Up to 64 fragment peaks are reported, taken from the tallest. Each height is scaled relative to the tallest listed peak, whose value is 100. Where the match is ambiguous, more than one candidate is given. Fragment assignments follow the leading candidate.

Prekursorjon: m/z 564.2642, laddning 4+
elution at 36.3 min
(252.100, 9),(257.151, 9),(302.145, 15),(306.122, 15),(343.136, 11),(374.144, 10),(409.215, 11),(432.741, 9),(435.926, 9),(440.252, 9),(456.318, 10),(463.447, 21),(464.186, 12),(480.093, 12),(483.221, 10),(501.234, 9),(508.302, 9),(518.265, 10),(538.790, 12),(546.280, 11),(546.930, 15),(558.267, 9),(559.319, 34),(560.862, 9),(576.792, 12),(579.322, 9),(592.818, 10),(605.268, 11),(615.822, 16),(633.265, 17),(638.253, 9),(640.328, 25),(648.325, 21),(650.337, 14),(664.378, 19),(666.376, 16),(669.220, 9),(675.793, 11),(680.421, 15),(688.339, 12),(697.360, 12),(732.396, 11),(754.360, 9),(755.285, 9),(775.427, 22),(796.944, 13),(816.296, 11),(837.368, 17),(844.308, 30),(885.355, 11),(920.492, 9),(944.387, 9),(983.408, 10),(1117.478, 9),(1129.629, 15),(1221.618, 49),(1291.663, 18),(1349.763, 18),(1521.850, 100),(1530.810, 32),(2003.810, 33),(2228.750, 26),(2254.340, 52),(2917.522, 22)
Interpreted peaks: 633.265 b5 | 664.378 y5 | 688.339 y12-H2O²⁺ | 697.360 y12²⁺ | 754.360 y13²⁺ | 944.387 b8-H2O | 1221.618 y10
Candidates, best first:
- LGEM[+15.9949]WNNTAADDKQPYEKK, 0.90
Theoretical neutral mass: 2253.0372 Da
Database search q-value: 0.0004
From protein: High mobility group protein B1 (HMGB1, P09429)
Protein's organism: Homo sapiens
Order not fixed by the main ion series: L1-W5, T8-A9, A10-Q14, P15-K19

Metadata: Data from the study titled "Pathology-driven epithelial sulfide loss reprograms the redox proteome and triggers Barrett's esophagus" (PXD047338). Material from Homo sapiens was analysed. Sample details: material: esophageal biopsy. Protease: trypsin. The mass spectrometer used for acquisition was timsTOF Pro 2.